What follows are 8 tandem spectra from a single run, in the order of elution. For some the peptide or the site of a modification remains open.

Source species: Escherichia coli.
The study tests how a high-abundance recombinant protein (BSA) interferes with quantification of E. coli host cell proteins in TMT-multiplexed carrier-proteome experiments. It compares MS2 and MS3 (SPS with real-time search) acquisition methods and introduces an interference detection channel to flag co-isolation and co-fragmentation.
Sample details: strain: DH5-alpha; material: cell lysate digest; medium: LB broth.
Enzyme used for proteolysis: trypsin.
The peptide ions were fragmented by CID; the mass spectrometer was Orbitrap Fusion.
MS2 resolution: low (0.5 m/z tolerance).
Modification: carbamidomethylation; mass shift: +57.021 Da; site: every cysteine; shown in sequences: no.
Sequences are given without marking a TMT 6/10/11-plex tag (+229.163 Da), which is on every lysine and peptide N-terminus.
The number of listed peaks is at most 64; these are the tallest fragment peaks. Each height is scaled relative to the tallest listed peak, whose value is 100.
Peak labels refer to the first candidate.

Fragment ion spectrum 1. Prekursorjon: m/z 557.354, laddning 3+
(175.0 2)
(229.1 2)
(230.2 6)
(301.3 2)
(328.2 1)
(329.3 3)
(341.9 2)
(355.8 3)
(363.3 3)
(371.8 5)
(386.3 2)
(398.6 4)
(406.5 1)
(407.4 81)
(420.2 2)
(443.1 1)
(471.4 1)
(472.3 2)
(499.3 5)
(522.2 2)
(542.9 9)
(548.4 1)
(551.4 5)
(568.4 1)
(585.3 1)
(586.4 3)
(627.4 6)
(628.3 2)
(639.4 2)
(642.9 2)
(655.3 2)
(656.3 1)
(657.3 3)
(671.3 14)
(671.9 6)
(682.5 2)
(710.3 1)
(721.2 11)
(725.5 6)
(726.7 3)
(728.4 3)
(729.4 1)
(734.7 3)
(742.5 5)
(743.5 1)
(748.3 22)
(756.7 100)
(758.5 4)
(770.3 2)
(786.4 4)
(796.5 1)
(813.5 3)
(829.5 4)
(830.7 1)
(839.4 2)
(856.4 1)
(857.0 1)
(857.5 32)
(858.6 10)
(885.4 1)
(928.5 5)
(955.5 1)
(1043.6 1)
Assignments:
  407.4 y5++
  857.5 b6
  748.3 b10++
  671.3 y10++
  858.6 b6 13C
  725.5 y4-NH3
  928.5 b7
  499.3 b3
  371.8 y4++
  742.5 y4
  329.3 b1
  728.4 b5
  355.8 b5-H2O++
  586.4 y8++
  813.5 y5
  642.9 y9++
  839.4 b6-H2O
  522.2 y7++
  1043.6 y7
  729.4 b5 13C
  743.5 y4 13C
Proposed peptides:
1. VGLQTEAPLKR - almost certain
Formula: C69[13C]8H134N18[15N]2O20 | Calculated mass: 1669.0292 Da | Share of listed intensity explained: 49% | Stretches of unproven order: P8-K10

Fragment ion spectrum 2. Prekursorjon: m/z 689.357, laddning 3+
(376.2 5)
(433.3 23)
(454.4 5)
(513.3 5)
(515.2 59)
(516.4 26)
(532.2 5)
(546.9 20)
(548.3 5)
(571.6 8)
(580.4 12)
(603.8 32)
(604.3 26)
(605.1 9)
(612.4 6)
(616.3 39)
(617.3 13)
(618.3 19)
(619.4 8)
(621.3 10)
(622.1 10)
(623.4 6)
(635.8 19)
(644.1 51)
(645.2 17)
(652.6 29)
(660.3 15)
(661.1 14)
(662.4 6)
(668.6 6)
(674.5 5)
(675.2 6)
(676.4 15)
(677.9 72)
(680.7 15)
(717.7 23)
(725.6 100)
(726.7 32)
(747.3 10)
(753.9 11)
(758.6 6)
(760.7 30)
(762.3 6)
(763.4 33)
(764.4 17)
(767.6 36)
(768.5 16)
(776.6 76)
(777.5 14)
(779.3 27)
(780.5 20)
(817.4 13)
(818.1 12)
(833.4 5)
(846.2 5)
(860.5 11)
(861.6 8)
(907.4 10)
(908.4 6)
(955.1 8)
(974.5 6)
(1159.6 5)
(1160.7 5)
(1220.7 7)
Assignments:
  725.6 b11++
  776.6 b12++
  515.2 y4
  644.1 b10++
  616.3 y5
  767.6 b12-H2O++
  763.4 b5
  603.8 y10++
  652.6 y11++
  779.3 y6
  546.9 y9++
  764.4 b5 13C
  676.4 b4
  617.3 y5 13C
  580.4 b9++
  860.5 b6
  907.4 y7
  908.4 y7 13C
  974.5 b7
  762.3 y6-NH3
  454.4 y7++
  1159.6 b9
  513.3 b3
Proposed peptides:
1. IGIYSPNGQQYTPQDR - almost certain
Formula: C88[13C]4H141N24[15N]O29 | Calculated mass: 2065.0432 Da | Share of listed intensity explained: 52% | Stretches of unproven order: I1-I3, G8-Q9, P13-R16

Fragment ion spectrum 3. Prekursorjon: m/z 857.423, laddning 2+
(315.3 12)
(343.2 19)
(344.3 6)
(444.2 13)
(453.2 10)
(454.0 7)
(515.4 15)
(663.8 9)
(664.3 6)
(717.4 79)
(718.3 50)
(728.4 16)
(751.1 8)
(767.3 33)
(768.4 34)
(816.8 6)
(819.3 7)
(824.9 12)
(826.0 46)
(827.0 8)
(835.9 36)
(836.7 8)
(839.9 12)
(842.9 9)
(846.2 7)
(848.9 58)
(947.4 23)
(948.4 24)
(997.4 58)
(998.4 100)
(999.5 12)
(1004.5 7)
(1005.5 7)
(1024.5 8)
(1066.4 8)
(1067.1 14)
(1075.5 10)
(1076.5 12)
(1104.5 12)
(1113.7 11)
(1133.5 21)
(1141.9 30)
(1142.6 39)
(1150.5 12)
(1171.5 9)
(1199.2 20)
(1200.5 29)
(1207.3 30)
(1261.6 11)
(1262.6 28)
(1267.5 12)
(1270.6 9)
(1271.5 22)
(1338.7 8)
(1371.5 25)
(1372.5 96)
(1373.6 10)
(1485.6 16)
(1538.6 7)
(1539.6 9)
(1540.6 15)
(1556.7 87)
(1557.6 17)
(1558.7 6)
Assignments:
  717.4 b5
  997.4 y9
  767.3 y7
  1371.5 y13
  947.4 b7
  343.2 b1
  515.4 b3
  444.2 b2
  1104.5 a10
  315.3 a1
  1261.6 b11
  1075.5 b9
  453.2 y3
  1539.6 b13
  1270.6 y12
  1004.5 b8
Proposed peptides:
1. ITASDTEGAGEMFR - almost certain
Formula: C69[13C]4H117N18[15N]O26S | Calculated mass: 1712.8242 Da | Share of listed intensity explained: 25% | Stretches of unproven order: S4-D5, T6-E7, G10-E11, M12-F13

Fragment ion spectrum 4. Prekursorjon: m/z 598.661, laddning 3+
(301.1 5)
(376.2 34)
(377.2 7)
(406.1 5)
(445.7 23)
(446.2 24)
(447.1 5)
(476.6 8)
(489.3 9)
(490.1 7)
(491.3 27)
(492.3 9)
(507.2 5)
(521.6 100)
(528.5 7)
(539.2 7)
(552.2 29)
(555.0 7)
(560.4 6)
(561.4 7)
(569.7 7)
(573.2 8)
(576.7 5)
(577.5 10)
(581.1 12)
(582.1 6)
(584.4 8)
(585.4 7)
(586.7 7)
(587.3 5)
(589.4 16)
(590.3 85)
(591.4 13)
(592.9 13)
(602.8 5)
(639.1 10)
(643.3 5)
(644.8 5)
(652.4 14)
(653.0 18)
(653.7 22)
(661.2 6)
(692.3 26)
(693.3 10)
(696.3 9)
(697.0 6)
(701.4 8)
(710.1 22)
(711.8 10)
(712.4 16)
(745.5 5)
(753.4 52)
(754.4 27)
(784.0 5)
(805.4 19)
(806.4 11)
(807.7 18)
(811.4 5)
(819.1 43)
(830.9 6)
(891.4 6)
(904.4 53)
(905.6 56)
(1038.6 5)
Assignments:
  521.6 b7++
  590.3 y3
  904.4 b6
  753.4 y4
  376.2 y1
  552.2 y7++
  491.3 y2
  754.4 y4 13C
  692.3 b4
  446.2 b2
  445.7 y5++
  710.1 b10++ or y10-NH3++
  805.4 b5
  652.4 b9++
  591.4 y3 13C
  592.9 precursor-H2O+++
  806.4 b5 13C
  693.3 b4 13C
  492.3 y2 13C
  643.3 b9-H2O++
  602.8 b8++
  447.1 b2 13C
Proposed peptides:
1. ESMDIVHYVDK - almost certain
Formula: C74[13C]8H130N16[15N]2O24S | Calculated mass: 1792.9435 Da | Share of listed intensity explained: 59% | Stretches of unproven order: E1-S2, M3-D4

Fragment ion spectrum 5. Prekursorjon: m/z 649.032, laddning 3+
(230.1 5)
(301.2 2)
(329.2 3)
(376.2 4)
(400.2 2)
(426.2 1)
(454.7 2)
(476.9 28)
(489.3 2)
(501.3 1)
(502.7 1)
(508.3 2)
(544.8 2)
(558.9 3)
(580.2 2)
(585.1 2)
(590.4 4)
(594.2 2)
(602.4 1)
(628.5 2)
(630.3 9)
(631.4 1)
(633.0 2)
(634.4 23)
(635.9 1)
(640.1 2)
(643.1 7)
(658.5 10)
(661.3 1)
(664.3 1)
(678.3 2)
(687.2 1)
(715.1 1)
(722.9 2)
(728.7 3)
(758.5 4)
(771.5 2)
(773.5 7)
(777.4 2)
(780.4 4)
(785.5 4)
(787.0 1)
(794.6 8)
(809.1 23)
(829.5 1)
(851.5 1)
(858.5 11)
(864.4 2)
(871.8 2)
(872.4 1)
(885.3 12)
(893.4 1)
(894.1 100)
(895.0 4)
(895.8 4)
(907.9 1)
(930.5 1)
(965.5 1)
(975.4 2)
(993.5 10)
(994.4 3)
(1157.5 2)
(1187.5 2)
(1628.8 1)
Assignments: none made
Proposed peptides: unknown

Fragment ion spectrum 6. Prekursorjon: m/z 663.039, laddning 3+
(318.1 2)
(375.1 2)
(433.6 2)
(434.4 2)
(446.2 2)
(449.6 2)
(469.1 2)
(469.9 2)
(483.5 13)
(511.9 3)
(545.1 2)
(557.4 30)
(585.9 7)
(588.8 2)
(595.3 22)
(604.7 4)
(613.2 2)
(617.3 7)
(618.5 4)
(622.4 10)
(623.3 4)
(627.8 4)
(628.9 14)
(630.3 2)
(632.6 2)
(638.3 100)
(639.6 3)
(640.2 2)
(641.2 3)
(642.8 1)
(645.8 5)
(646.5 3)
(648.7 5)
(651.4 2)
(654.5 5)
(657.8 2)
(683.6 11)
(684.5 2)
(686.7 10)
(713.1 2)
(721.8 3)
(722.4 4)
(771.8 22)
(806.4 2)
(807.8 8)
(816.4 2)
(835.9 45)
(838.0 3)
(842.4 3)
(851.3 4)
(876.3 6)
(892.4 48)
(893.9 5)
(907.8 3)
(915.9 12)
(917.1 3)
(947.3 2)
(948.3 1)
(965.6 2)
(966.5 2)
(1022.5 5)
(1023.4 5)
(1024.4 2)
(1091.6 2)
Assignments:
  638.3 b16+++
  892.4 b15++
  835.9 b14++
  557.4 b14+++
  595.3 b15+++
  771.8 b13++
  628.9 b10++
  483.5 b7++
  683.6 y13++
  622.4 b4
  1022.5 y10
  623.3 b4 13C
  511.9 y10++
  446.2 y4
  318.1 y3
Proposed peptides:
1. AHLAPFVPGHSVVQIEG - almost certain
Formula: C89[13C]4H144N23[15N]O24 | Calculated mass: 1986.0890 Da | Share of listed intensity explained: 67% | Stretches of unproven order: A1-A4, P5-V7, P8-H10, S11-V13

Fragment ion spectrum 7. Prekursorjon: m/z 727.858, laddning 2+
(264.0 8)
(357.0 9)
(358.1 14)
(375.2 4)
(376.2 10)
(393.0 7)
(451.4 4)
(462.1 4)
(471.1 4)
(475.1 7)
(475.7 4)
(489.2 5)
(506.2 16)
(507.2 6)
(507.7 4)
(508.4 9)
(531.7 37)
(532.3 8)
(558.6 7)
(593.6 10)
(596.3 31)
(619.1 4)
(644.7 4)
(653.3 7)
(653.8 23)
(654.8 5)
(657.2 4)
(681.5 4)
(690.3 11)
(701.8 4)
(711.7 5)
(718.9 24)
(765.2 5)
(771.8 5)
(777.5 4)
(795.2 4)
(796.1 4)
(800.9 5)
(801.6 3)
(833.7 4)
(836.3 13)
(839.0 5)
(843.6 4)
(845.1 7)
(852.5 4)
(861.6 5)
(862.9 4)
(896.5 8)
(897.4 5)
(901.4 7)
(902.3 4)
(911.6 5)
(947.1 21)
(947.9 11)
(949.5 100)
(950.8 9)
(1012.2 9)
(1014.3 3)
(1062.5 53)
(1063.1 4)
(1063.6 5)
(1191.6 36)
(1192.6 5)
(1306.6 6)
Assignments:
  949.5 b7
  1062.5 b8
  1191.6 b9
  718.9 precursor-H2O++
  506.2 y4
  836.3 b6
  690.3 y6
  376.2 y3-NH3
  264.0 y2
  393.0 y3
  507.2 y4 13C
  765.2 b5
  489.2 y4-NH3
  1192.6 b9 13C
Proposed peptides:
1. SEFGDAIIENM - almost certain
Formula: C60[13C]4H100N13[15N]O22S | Calculated mass: 1453.6962 Da | Share of listed intensity explained: 45% | Stretches of unproven order: S1-D5, N10-M11

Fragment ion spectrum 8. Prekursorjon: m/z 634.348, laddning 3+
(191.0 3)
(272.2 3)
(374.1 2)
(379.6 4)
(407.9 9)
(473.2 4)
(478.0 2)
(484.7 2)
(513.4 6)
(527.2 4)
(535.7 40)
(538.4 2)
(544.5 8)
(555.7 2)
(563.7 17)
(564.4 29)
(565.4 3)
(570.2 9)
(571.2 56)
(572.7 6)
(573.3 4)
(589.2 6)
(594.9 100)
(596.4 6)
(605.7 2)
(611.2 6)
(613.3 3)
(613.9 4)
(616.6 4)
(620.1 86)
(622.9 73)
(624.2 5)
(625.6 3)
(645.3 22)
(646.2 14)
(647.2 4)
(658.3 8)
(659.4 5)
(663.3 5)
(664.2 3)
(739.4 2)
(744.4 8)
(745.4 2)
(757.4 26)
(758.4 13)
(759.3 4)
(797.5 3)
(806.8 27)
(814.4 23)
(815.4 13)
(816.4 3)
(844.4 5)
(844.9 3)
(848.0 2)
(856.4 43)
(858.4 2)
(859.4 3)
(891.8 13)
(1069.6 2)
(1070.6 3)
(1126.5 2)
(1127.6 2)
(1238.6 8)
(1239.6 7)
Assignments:
  620.1 b10++
  856.4 b14++
  806.8 b13++
  757.4 b5
  814.4 b6
  645.3 y6-H2O
  758.4 b5 13C
  891.8 b15++
  815.4 b6 13C
  407.9 b6++
  570.2 b9++
  658.3 b4
  744.4 y7-H2O
  1238.6 b10
  1239.6 b10 13C
  513.4 b8++
  663.3 y6
  191.0 y2
  664.2 y6 13C
  859.4 y8-NH3
  745.4 y7-H2O 13C
  739.4 b5-H2O
  1127.6 y11-NH3
Proposed peptides:
1. GIEEVGPNNVPYIVAT - highly likely
Formula: C83[13C]4H138N19[15N]O27 | Calculated mass: 1900.0145 Da | Share of listed intensity explained: 43% | Stretches of unproven order: G1-E4, P7-N8, P11-I13